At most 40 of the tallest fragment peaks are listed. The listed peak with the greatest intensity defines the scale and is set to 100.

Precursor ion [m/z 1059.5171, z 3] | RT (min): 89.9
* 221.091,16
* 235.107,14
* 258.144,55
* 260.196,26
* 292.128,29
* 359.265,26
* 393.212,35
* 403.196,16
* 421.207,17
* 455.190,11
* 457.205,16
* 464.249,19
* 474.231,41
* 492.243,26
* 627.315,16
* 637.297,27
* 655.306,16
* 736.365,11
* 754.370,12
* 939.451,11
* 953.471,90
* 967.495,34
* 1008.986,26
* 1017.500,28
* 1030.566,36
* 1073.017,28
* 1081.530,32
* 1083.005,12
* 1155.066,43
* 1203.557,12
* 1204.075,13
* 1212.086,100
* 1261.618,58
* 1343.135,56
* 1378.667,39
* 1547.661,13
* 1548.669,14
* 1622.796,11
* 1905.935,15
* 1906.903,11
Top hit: SLGYAYVNFQQPADAERALDTMNFDVIK - 90%
Formula: C142H214N36O45S
Mass error: +0.3 ppm
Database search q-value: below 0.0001
Neutral mass: 3175.529 Da
Order taken from the database: S1-G3, P12-D20, T21-D25, I27-K28
Ion assignments: 260.196 [y2 +IK]; 359.265 [y3 +V]; 967.495 [y8]; 1905.935 [y17]; 953.471 [y17²⁺]; 1017.500 [y18²⁺ +Q]; 1081.530 [y19²⁺ +Q]; 1155.066 [y20²⁺ +F]; 1212.086 [y21²⁺ +N]; 1261.618 [y22²⁺ +V]; 1343.135 [y23²⁺ +Y]; 1378.667 [y24²⁺ +A]; 258.144 [b3 +SLG]; 421.207 [b4 +Y]; 492.243 [b5 +A]; 655.306 [b6 +Y]; 754.370 [b7 +V]; 1008.986 [y18-NH3²⁺]; 1073.017 [y19-NH3²⁺]; 403.196 [b4-H2O]; 474.231 [b5-H2O]; 637.297 [b6-H2O]; 736.365 [b7-H2O]; 393.212 [a4]; 464.249 [a5]; 627.315 [a6]; 221.091 [int. GY]; 235.107 [int. YA]; 292.128 [int. GYA]; 455.190 [int. GYAY]

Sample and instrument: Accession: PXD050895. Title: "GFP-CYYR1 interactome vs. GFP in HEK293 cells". Organism(s): Homo sapiens. The sample: strain: HEK293; material: cell lysate; extract: GFP-Trap affinity pull-down. Proteolytic enzyme: trypsin. Which instrument and fragmentation? Q Exactive HF-X and HCD.